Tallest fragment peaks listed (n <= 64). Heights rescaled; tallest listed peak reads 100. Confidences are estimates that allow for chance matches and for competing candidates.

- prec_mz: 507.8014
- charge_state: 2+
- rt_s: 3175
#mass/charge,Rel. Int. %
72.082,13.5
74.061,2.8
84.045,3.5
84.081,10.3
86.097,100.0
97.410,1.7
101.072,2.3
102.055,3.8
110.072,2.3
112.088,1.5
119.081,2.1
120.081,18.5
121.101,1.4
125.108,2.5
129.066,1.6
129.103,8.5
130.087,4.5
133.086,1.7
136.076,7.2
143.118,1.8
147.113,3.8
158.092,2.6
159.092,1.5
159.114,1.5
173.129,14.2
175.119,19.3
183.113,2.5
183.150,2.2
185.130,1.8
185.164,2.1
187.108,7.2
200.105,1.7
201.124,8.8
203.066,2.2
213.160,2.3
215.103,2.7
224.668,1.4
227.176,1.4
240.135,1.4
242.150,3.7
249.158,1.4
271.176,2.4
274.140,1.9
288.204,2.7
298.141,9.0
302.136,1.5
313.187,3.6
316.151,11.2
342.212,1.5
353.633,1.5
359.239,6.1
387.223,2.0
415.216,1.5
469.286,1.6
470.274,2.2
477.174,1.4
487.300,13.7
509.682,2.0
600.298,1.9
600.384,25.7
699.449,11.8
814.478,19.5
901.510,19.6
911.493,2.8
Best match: TEALIQALR
Match confidence: 99%
Close rivals: none found
Mods: none | Elemental formula: C44H79N13O14 | Calculated mass: 1013.5869 Da | Precursor error: +1.3 ppm | Measured neutral mass: 1013.588 Da
Interpreted peaks:
  86.097 imm L/I
  600.384 y5+
  175.119 y1+
  487.300 y4+
  359.239 y3+
  102.055 imm E
  242.150 internal-IQ
  313.187 internal-IQA
  84.045 imm E-H2O
  74.061 a1+
  288.204 y2+
  158.092 y1-NH3+
  271.176 y2-NH3+
  101.072 imm Q
  470.274 y4-NH3+
  387.223 a4+
  274.140 a3+
  185.130 internal-AL
  200.105 internal-QA
  469.286 y4-H2O+
  342.212 y3-NH3+
  302.136 b3+
  415.216 b4+
  112.088 imm R-NH3
  227.176 internal-LI

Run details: Digested with trypsin. The instrument in this experiment was Q Exactive; ions were fragmented by HCD.